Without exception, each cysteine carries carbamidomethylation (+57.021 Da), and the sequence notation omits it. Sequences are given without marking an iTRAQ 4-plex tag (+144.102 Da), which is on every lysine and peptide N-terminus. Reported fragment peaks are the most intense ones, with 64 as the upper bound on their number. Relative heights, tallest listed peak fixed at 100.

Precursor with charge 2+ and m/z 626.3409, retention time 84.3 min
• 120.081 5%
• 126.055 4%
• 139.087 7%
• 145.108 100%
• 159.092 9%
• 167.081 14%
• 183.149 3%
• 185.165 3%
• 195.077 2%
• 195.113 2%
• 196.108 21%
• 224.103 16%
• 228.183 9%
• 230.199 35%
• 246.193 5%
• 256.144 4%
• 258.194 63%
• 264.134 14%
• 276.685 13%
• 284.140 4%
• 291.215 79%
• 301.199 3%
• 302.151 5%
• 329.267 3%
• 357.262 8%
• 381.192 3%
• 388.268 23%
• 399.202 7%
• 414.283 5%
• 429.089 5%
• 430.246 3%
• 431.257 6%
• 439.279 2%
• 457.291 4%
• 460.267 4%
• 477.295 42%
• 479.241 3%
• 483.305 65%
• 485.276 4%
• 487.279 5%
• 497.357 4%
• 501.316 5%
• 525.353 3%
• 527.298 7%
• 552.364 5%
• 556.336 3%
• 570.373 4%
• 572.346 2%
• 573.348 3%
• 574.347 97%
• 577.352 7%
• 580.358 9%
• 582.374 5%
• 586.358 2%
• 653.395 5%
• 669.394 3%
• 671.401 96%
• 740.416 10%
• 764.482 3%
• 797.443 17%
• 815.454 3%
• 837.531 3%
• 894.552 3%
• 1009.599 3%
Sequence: LVGS(+79.97)PPWK [high]
Calculated monoisotopic mass: 1250.6668 Da | Explained intensity: 73% | Taxon: Homo sapiens | Precursor neutral mass: 1250.667 Da | Stretches of unproven order: none
Fragment annotation: 291.215 (y(1)) | 477.295 (y(2)) | 574.347 (y(3)) | 671.401 (y(4)) | 258.194 (b(1)) | 357.262 (b(2)) | 414.283 (b(3)) | 460.267 (y(2)-NH3) | 556.336 (y(3)-H2O) | 653.395 (y(4)-H2O) | 740.416 (y(5)-H3PO4) | 797.443 (y(6)-H3PO4) | 483.305 (b(4)-H3PO4) | 580.358 (b(5)-H3PO4) | 230.199 (a(1)) | 329.267 (a(2)) | 577.352 (precursor-H3PO4²⁺) | 195.113 (internal PP) | 256.144 (internal PW-CO) | 284.140 (internal PW) | 381.192 (internal PPW) | 159.092 (immonium W) | 145.108 (intact tag)

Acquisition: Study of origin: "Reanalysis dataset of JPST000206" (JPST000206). The sample was obtained from Homo sapiens. The sample: strain: HCT116; material: cells; extract: IMAC phosphopeptide enrichment; itraq mix: metastatic clone (116, 117) and non-metastatic parent clone (114, 115). Cleaved with trypsin. Acquisition was done on LTQ Orbitrap Velos.